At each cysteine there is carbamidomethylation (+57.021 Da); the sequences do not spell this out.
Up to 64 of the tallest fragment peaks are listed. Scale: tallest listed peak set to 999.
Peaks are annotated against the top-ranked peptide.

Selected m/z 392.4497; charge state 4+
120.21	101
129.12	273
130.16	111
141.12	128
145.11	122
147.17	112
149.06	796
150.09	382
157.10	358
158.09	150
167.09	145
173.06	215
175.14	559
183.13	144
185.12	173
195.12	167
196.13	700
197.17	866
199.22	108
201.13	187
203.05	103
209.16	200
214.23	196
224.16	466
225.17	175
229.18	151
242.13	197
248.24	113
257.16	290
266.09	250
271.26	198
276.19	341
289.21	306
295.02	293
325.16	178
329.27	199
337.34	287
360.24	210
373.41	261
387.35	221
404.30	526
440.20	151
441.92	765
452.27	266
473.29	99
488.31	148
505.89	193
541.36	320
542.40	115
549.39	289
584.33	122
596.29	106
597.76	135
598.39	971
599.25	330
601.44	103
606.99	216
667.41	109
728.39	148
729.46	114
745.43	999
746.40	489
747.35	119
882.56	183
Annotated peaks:
imm. F	120.21
y(1)-H2O	157.10
y(1)	175.14
a(2)	214.23
b(2)-H2O	224.16
b(2)	242.13
y(4)++	271.26
y(2)	276.19
y(6)++	373.41
y(3)	404.30
y(7)++	441.92
b(4)-H2O	452.27
y(9)++	505.89
y(4)	541.36
y(4) isotope	542.40
y(10)++	549.39
y(5)	598.39
y(5) isotope	599.25
y(11)++	606.99
b(7)-H2O	667.41
y(6)-NH3	728.39
y(6)	745.43
y(6) isotope	746.40
y(7)	882.56
Sequence: QLLDSGAHFGHQTR (0.99)
Elemental formula: C67H103N23O21
Precursor mass error: -0.1 ppm
Share of listed intensity explained: 49%
Cleavages seen: 11 of 13
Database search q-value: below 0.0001
Organism: Mycolicibacterium smegmatis
Order not fixed by the main ion series: Q1-L2, G6-A7

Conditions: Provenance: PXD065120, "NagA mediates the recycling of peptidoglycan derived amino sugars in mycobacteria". Species of origin: Mycolicibacterium smegmatis. The sample: material: whole cells; medium: Middlebrook 7H9; time: mid-exponential phase (OD600 0.8); genotype: wild type. The enzyme used for digestion was trypsin. Source instrument: Orbitrap Fusion. Fragment m/z values are accurate only to about 0.5.